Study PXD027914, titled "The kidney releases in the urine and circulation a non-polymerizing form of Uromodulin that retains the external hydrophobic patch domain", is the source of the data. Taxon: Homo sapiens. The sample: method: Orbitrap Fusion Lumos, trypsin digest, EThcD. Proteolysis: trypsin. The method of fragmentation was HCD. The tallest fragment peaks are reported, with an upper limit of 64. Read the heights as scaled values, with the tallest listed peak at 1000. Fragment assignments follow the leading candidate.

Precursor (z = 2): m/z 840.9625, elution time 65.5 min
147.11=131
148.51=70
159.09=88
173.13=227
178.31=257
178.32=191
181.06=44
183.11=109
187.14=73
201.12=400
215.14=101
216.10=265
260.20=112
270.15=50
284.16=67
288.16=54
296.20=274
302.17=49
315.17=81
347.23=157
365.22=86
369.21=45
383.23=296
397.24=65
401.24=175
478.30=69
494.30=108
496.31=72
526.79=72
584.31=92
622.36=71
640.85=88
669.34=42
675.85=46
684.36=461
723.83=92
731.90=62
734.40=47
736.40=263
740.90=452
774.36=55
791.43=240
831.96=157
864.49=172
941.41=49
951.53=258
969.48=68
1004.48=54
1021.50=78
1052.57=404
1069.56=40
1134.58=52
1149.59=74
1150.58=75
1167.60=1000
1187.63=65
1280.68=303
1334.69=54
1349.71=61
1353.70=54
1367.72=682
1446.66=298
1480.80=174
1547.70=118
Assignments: none
Leading candidate: no reliable match